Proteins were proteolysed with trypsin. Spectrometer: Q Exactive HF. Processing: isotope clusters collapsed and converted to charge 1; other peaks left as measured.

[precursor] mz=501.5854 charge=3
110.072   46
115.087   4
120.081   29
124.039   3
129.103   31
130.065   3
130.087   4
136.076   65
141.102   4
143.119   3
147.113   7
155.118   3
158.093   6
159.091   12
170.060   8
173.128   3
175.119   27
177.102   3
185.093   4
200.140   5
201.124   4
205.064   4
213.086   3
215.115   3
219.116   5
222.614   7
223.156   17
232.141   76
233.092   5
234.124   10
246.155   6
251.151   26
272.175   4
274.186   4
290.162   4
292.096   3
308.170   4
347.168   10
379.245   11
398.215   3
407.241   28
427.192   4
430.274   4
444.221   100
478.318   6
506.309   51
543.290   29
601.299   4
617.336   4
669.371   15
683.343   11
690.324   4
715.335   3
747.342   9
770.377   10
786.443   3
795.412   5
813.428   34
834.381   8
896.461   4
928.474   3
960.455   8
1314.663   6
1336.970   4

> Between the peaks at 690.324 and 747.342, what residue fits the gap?
The gap amounts to 57.018; the matching residue is glycine (G) at residue mass 57.021.

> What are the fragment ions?
175.119  y1
232.141  y2
347.168  y3
444.221  y4
222.614  y4^2
543.290  y5
690.324  y6
747.342  y7
834.381  y8
683.343  y13^2
251.151  b2
308.170  b3
407.241  b4
506.309  b5
669.371  b6
813.428  b8
960.455  b9
158.093  y1-NH3
215.115  y2-NH3
427.192  y4-NH3
770.377  y8-CH4SO
290.162  b3-H2O
795.412  b8-H2O
398.215  b8-H2O^2
896.461  b9-CH4SO
223.156  a2
379.245  a4
478.318  a5
185.093  PD-CO internal
205.064  GM[Oxidation] internal
213.086  PD internal
292.096  SGM[Oxidation] internal
110.072  immonium H
136.076  immonium Y

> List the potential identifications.
  HLGVVYSGM[Oxidation]VPDGR: 99%

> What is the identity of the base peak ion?
You are looking at y4 at m/z 444.221, which corresponds to the last 4 residues (PDGR), charge 1+.

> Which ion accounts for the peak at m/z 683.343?
Ion y13^2 is the peak at m/z 683.343: the last 13 residues (LGVVYSGMVPDGR), charge 2+.

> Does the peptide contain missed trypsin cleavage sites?
No missed sites.

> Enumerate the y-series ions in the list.
y1, y2, y3, y4, y5, y6, y7, y8 and y13.